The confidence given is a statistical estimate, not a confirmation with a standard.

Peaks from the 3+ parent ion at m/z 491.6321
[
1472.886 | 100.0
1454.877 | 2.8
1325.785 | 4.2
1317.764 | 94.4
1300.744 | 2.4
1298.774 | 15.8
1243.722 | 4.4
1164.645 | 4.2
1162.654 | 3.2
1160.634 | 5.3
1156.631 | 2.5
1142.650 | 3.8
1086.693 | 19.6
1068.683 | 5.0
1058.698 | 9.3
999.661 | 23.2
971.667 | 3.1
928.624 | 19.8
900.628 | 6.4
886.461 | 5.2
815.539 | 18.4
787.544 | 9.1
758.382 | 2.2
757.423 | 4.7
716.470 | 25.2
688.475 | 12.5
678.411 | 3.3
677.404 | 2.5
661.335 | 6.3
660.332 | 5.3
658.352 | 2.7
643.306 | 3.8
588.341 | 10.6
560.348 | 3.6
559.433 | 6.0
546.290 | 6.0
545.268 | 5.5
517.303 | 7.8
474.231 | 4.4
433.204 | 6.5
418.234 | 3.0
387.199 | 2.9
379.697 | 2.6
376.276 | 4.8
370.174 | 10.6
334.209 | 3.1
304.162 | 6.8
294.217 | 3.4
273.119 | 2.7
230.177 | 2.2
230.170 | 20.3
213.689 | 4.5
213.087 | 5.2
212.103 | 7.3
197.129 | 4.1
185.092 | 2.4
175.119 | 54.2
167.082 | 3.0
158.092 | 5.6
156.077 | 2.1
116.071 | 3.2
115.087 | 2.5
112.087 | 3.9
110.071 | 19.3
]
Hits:
1) [+229.1629]-K[+229.1629]EVLASPDR (prob. 99%)
Calculated mass: 1471.8764 Da
Explained intensity: 60%
Backbone bonds with an ion: 7 of 8
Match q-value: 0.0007
Protein match: 182 kDa tankyrase-1-binding protein (TNKS1BP1, Q9C0C2)
Protein positions: 173-181
Measured neutral mass: 1471.874 Da
Assigned peaks: 175.119 [y1 +R], 387.199 [y3 +PD], 474.231 [y4 +S], 545.268 [y5 +A], 658.352 [y6 +L], 757.423 [y7 +V], 886.461 [y8 +E], 294.217 [b1^2 +[+229.1629]-K[+229.1629]], 716.470 [b2 +E], 815.539 [b3 +V], 928.624 [b4 +L], 999.661 [b5 +A], 1086.693 [b6 +S], 1298.774 [b8 +PD], 158.092 [y1-17], 273.119 [y2-17], 370.174 [y3-17], 1068.683 [b6-18], 559.433 [a1], 688.475 [a2], 787.544 [a3], 900.628 [a4], 971.667 [a5], 1058.698 [a6], 1472.886 [precursor], 112.087 [imm(R-17)], 230.170 [tag ion]

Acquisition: Sample from Homo sapiens. Conditions of this sample: material: esophageal biopsy; multiplexed: Barrett's esophagus, paired adjacent normal and non-Barrett's control biopsies. The protease here was trypsin. Data acquired on Q Exactive HF-X. The software merged each recognised isotope cluster into one peak at charge 1.